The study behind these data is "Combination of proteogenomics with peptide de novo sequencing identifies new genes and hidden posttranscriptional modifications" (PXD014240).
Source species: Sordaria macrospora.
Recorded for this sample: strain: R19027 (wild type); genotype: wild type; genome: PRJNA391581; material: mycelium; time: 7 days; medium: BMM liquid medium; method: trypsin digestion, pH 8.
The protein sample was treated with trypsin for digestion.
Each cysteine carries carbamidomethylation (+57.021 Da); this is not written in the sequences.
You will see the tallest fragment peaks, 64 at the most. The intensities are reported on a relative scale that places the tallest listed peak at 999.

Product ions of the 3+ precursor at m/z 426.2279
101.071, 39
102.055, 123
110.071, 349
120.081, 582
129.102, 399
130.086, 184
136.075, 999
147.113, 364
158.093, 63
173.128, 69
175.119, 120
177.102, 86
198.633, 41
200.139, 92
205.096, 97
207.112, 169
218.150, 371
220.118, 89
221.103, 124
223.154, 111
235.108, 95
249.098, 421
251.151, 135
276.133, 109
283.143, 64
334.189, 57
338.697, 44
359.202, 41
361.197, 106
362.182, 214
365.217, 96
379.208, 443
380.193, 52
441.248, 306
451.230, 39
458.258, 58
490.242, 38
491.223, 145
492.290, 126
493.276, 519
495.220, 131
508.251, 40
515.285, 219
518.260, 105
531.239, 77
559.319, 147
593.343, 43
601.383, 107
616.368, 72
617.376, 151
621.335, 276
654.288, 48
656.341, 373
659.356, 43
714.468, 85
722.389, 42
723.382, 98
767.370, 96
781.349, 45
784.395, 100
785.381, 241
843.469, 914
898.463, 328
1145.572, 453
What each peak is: 147.113 = y1 +K | 218.150 = y2 +A | 365.217 = y3 +F | 493.276 = y5 +AG | 656.341 = y6 +Y | 785.381 = y7 +E | 898.463 = y8 +L | 518.260 = y9++ +H | 379.208 = b3 +IQH | 492.290 = b4 +L | 621.335 = b5 +E | 784.395 = b6 +Y | 129.102 = y1-H2O | 130.086 = y1-NH3 | 200.139 = y2-H2O | 1145.572 = y10-H2O | 361.197 = b3-H2O | 362.182 = b3-NH3 | 767.370 = b6-NH3 | 593.343 = a5 | 177.102 = internal-GF-CO | 205.096 = internal-GF | 207.112 = internal-YA-CO | 223.154 = internal-HL-CO | 235.108 = internal-YA | 251.151 = internal-HL | 276.133 = internal-AGF | 380.193 = internal-HLE | 508.251 = internal-QHLE | 101.071 = imm(Q) | 102.055 = imm(E) | 110.071 = imm(H) | 120.081 = imm(F) | 136.075 = imm(Y)
Proposed peptide: IQHLEYAGFAK
Certainty: secure, 99%
Modified residues: none
Molecular formula: C60H89N15O16
Calculated mass: 1275.6612 Da
Mass error: +0.5 ppm
Explained intensity: 67%
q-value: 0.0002
Source protein: Acyltransferase MbtK/IucB-like conserved domain-containing protein (SMACR_03581, A0A8S9A7N2)
Location: 474-484
Protein's organism: Sordaria macrospora
Precursor neutral mass: 1275.662 Da
Cleavage: one end was not made by the enzyme
Residues the ladder does not order: I1-Q2, A7-G8